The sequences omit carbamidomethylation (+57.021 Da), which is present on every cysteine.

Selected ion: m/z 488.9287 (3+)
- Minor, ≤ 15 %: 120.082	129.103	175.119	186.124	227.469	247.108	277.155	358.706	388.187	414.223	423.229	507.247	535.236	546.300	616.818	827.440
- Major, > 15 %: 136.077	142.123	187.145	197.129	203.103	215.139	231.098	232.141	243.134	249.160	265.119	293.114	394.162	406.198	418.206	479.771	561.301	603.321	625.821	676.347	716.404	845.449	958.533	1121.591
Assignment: ITEYIEIGKGEGR (confidence 0.99)
Modified residues: none
Formula: C64H105N17O22
Mass error: +1.5 ppm
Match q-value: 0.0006
Observed mass: 1463.764 Da
Residues the ladder does not order: G10-E11
Ions assigned: 175.119: y1, 232.141: y2, 418.206: y4, 546.300: y5, 603.321: y6, 716.404: y7, 358.706: y7++, 845.449: y8, 423.229: y8++, 958.533: y9, 479.771: y9++, 1121.591: y10, 561.301: y10++, 625.821: y11++, 676.347: y12++, 215.139: b2, 507.247: b4, 827.440: y8-H2O, 414.223: y8-H2O++, 616.818: y11-H2O++, 197.129: b2-H2O, 187.145: a2, 186.124: internal GK, 203.103: internal TE-CO, 231.098: internal TE, 243.134: internal IE, 249.160: internal YI-CO, 265.119: internal EY-CO, 277.155: internal YI, 293.114: internal EY, 388.187: internal EYI-H2O, 394.162: internal TEY, 406.198: internal EYI, 136.077: imm(Y)

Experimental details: The proteins underwent trypsin digestion. Run on Q Exactive HF, fragmented with HCD.